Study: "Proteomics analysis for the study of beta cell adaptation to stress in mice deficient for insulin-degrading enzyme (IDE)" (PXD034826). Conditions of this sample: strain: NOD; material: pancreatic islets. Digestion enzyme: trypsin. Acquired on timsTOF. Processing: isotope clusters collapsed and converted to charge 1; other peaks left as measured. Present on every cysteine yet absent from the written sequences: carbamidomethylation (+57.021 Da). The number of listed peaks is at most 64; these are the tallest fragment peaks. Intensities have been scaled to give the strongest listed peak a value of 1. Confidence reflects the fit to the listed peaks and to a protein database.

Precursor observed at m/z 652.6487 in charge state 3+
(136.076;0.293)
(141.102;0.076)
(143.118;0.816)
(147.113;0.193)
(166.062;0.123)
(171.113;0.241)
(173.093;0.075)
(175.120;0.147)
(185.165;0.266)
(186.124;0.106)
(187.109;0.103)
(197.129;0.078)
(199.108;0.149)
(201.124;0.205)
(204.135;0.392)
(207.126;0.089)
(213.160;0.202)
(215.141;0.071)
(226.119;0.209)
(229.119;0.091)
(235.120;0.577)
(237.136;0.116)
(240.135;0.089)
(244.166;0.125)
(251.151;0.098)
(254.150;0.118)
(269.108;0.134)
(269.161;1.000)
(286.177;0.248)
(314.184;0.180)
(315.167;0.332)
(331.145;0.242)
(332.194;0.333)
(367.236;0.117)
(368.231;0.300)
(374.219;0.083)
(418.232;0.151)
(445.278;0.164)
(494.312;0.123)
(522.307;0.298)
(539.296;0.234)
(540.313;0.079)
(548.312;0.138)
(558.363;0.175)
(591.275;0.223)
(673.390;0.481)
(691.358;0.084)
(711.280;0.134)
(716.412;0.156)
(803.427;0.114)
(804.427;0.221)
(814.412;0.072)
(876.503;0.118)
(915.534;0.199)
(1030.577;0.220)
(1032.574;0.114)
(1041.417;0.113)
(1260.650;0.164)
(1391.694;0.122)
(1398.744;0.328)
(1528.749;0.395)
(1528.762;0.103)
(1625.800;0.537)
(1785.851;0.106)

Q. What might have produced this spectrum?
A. GLCPHMTEDNKDLIQGK [high]

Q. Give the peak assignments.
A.
a(2) 143.118
y(1) 147.113
b(2) 171.113
y(2)-H2O 186.124
y(2)-NH3 187.109
y(2) 204.135
y(3)-H2O 314.184
y(3)-NH3 315.167
b(3) 331.145
y(3) 332.194
y(4) 445.278
y(5) 558.363
y(6) 673.390
internal-PHMTED 711.280
y(8) 915.534
b(9) 1041.417
y(11) 1260.650
y(12) 1391.694
y(13) 1528.749
y(14) 1625.800